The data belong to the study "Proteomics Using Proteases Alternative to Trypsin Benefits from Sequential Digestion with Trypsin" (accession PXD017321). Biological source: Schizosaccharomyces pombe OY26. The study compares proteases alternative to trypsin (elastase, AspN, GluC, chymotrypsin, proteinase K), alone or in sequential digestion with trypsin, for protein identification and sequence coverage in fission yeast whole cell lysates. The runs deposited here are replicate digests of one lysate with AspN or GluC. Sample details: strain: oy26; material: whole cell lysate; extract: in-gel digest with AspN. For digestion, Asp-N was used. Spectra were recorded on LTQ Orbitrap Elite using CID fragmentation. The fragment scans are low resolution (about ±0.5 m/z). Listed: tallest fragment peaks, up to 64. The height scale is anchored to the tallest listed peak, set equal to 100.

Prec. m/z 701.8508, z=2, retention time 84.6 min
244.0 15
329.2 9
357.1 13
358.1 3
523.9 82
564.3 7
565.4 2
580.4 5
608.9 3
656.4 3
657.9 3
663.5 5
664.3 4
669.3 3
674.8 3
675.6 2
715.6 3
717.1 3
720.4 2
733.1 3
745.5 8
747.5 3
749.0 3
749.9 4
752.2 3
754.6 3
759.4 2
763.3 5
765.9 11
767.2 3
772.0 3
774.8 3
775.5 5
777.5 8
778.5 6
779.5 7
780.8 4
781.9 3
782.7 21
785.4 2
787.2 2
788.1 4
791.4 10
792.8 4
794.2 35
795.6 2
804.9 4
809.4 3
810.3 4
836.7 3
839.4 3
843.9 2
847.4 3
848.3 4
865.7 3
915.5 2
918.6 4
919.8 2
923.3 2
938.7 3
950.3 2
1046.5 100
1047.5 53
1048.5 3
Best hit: DAGLPGDNVGFNVK
Reliability: 90%
Mods: none; Formula: C61H95N17O21; Theoretical neutral mass: 1401.6888 Da; Mass error: -1.3 ppm; Matched intensity: 56%; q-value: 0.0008
Fragment assignments:
- 244.0: b(3)
- 329.2: a(4)
- 357.1: b(4)
- 358.1: b(4)+i
- 523.9: y(10)²⁺
- 564.3: y(5)
- 565.4: y(5)+i
- 663.5: y(6)
- 759.4: y(7)-H2O
- 777.5: y(7)
- 839.4: b(9)
- 1046.5: y(10)
- 1047.5: y(10)+i